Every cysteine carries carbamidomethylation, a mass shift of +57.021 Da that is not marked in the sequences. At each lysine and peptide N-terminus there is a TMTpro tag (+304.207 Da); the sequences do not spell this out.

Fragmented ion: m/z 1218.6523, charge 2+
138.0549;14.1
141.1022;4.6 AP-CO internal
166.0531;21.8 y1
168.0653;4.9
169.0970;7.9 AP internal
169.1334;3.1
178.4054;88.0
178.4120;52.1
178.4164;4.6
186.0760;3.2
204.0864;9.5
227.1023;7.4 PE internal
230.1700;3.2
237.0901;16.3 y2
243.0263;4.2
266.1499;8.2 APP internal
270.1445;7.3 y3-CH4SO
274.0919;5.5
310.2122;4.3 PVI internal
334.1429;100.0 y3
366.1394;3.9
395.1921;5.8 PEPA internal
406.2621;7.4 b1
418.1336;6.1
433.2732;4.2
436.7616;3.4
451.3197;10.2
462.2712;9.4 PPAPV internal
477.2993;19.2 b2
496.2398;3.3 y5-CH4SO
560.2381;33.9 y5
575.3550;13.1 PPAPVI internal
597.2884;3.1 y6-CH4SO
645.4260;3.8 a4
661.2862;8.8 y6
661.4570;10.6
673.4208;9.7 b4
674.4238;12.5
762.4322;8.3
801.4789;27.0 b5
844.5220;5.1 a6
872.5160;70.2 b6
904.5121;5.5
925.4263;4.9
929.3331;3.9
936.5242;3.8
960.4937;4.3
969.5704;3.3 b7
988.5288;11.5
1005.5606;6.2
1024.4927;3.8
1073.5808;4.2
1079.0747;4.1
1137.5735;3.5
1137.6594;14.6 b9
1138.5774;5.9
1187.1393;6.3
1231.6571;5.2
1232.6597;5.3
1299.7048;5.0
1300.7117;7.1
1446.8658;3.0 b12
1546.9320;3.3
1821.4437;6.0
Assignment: TAPVQAPPAPVIVTETPEPAM[Oxidation]
Match probability: 0.99
Other contenders: none
Molecular formula: C103[13C]7H179N23[15N]2O34S
Calculated mass: 2435.2943 Da
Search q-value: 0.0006
Neutral mass: 2435.290 Da
Cleavage: one end was not made by the enzyme

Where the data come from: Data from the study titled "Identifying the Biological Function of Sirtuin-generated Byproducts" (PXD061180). This one is from Homo sapiens. Conditions of this sample: strain: HCT116; material: cell lysate; extract: soluble fraction after 48-58 °C heat gradient; multiplexed treatments: water control, O-acetyl-ADP-ribose, ADP-ribose, nicotinamide, NAD, AMP (1 mM each). Protein cleavage by trypsin. The fragmentation method was HCD, and the measurements were made on Orbitrap Fusion Lumos.